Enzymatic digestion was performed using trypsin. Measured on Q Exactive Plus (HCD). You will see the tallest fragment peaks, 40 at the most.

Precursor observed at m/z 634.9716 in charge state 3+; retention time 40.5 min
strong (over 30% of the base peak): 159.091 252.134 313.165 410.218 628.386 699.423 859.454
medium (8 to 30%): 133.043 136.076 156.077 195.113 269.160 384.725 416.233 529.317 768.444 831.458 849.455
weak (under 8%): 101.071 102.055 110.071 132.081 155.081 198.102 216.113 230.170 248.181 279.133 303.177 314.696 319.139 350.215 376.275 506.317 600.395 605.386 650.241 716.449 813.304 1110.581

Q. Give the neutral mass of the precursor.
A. That works out to 1901.893 Da: (m/z − 1.00728) × 3.

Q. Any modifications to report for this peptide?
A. Modified: yes (a TMT 6/10/11-plex tag on the N-terminus).

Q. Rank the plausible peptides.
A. [TMT6plex]-LYVEDLQYSEDYH
Confidence in the match: 99%
Other contenders: none

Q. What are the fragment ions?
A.
156.077 → y(1)
319.139 → y(2)
650.241 → y(5)
813.304 → y(6)
506.317 → b(2)
605.386 → b(3)
849.455 → b(5)
101.071 → imm. Q
102.055 → imm. E
110.071 → imm. H
136.076 → imm. Y
230.170 → tag ion